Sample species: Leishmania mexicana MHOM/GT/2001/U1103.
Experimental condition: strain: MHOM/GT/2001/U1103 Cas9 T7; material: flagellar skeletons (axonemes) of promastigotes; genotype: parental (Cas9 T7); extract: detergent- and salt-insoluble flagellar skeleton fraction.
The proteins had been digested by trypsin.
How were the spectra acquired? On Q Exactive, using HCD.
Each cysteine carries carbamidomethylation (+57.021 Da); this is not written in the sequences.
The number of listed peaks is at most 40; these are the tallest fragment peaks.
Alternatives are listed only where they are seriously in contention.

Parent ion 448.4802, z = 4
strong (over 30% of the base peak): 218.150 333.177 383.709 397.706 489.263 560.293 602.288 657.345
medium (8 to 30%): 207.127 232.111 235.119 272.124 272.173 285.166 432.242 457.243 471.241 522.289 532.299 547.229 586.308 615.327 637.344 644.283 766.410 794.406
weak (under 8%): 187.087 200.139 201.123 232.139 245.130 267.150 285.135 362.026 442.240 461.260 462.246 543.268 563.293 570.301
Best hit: RQFGAPHFFDVGVDAK - 0.99
Mods: none; Chemical formula: C83H119N23O22; Monoisotopic mass: 1789.8900 Da; Share of listed intensity explained: 63%; Bond coverage: 9 of 15; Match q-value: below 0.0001; Protein's organism: Leishmania mexicana; Order not fixed by the main ion series: R1-Q2, F3-G4, F9-D10, V11-V13, A15-K16
Explained peaks:
560.293: b5
397.706: b7++
218.150: y2
602.288: b10++
333.177: y3
657.345: b6
532.299: a5
794.406: b7
235.119: internal PH
272.124: internal DVG
471.241: b8++
285.166: b2
644.283: internal PHFFD
766.410: a7
547.229: internal HFFD
200.139: y2-H2O
201.123: y2-NH3
285.135: internal HF
245.130: b4++
543.268: b5-NH3